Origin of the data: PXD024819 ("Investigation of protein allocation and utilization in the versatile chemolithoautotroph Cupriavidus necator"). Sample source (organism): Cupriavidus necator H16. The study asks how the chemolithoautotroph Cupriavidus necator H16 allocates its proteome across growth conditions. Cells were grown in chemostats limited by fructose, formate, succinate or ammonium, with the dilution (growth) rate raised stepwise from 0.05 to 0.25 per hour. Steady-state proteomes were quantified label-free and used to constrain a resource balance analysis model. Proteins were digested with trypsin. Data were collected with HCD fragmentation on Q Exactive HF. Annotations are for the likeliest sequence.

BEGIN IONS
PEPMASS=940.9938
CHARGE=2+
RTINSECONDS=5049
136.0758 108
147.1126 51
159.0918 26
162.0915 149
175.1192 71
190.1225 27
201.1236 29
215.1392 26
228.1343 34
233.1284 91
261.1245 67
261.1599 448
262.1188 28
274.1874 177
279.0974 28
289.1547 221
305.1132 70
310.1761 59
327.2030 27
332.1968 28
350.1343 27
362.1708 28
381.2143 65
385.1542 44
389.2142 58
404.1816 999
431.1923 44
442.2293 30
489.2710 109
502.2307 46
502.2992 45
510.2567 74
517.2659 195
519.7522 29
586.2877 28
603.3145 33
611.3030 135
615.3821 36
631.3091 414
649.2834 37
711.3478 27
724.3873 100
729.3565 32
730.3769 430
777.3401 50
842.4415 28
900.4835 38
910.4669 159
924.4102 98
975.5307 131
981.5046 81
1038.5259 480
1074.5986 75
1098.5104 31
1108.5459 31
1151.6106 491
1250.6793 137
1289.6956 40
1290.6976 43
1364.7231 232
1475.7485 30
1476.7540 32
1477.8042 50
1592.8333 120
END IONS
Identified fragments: [(136.0758, "Y immonium"), (147.1126, "y1"), (159.0918, "W immonium"), (215.1392, "internal LT"), (228.1343, "internal IN"), (261.1599, "a2"), (279.0974, "internal YD"), (289.1547, "b2"), (310.1761, "y2"), (327.2030, "internal INV"), (381.2143, "y3"), (404.1816, "b3"), (442.2293, "internal DINV"), (489.2710, "a4"), (510.2567, "y4"), (517.2659, "b4"), (603.3145, "a5"), (611.3030, "y5"), (631.3091, "b5"), (724.3873, "y6"), (730.3769, "b6"), (900.4835, "b8"), (910.4669, "y7"), (981.5046, "y8"), (1038.5259, "y9"), (1151.6106, "y10"), (1250.6793, "y11"), (1364.7231, "y12"), (1477.8042, "y13"), (1592.8333, "y14")]
Best match: (+26.02)-VYDINVLGAWLTEAYK, strong
Mods: an acetaldehyde adduct on the N-terminus
Calculated monoisotopic mass: 1879.9720 Da
Mass error: +0.6 ppm
Bonds covered: 14 of 15
Source protein: ABC transporter substrate-binding protein (ttg2D, Q0K680)
Protein's organism: Cupriavidus necator